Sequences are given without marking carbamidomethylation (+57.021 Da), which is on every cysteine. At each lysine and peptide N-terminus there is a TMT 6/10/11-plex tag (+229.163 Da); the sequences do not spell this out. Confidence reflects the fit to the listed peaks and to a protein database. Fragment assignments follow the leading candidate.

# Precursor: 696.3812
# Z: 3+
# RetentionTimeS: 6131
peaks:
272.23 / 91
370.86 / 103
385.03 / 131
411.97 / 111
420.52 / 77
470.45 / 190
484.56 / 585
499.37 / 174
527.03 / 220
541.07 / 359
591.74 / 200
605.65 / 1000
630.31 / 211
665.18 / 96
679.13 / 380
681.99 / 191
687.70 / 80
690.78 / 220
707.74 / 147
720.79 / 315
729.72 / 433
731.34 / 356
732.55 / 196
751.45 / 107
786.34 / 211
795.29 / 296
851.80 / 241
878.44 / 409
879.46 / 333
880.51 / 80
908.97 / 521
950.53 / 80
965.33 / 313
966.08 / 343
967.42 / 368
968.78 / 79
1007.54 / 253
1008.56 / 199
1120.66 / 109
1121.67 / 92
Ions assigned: y2 272.23 | b5^2+ 385.03 | b6^2+ 420.52 | b7^2+ 484.56 | y4 499.37 | b8^2+ 541.07 | b9^2+ 605.65 | y5 630.31 | b10^2+ 679.13 | b11^2+ 729.72 | y6 731.34 | b5-NH3 751.45 | b12-NH3^2+ or b12-H2O^2+ 786.34 | b12^2+ 795.29 | b13^2+ 851.80 | y7 878.44 | b14^2+ 908.97 | b7-NH3 950.53 | b7 967.42 | y8 1007.54 | y8 M+1 1008.56 | y9 1120.66 | y9 M+1 1121.67
First choice: VRPGEAQLEFTMLNPR
Posterior probability: 99%
PTMs: only the fixed ones; Formula: C89[13C]4H152N25[15N]O26S; Theoretical neutral mass: 2086.1196 Da; Error: +1.0 ppm; Precursor neutral mass: 2086.122 Da

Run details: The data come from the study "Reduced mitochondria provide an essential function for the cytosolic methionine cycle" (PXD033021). Organism: Paratrimastix pyriformis. Conditions of this sample: material: cells; tmt channels: differential centrifugation subcellular fractions (LOPIT). The digestion used trypsin. Measured on Orbitrap Fusion (CID). The fragment scans are low resolution (about ±0.5 m/z).